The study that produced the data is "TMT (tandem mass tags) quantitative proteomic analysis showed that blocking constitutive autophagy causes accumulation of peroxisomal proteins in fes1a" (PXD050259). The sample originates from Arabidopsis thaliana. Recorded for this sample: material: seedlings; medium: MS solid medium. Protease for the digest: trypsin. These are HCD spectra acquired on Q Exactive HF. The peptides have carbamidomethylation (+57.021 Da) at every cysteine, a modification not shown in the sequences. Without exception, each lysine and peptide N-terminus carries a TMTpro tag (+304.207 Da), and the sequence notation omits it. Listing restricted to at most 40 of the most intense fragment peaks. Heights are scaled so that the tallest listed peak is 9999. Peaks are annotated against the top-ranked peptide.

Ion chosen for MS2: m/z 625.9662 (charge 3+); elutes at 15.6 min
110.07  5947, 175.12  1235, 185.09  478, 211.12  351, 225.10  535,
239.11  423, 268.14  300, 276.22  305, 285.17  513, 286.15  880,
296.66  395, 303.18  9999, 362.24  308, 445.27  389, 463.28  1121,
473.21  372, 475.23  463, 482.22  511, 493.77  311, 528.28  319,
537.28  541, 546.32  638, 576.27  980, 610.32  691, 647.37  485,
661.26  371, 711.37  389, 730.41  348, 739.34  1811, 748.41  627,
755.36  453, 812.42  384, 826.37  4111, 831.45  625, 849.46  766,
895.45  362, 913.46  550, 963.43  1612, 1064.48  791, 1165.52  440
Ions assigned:
ion	m/z
y1 +R	175.12
y2 +Q	303.18
y4 +GD	475.23
y5 +T	576.27
y6 +Y	739.34
y7 +S	826.37
y8 +H	963.43
y8 2+	482.22
y9 +T	1064.48
y10 +T	1165.52
b1 +G	362.24
b2 +T	463.28
b3 +M[+15.9949]	610.32
b4 +T	711.37
b5 +T	812.42
b6 +T	913.46
y2-H2O	285.17
y2-NH3	286.15
y8-H2O 2+	473.21
b2-H2O	445.27
b3-CH4SO	546.32
b4-CH4SO	647.37
b5-CH4SO	748.41
b6-CH4SO	849.46
b6-H2O	895.45
int TH-CO	211.12
int HS	225.10
int TH	239.11
immonium H	110.07
Leading candidate: GTM[+15.9949]TTTHSYTGDQR
Conf.: firm, 99%
Molecular formula: C70[13C]7H123N21[15N]2O29S
Calculated monoisotopic mass: 1874.8753 Da
Error: +0.8 ppm
Matched intensity: 89%
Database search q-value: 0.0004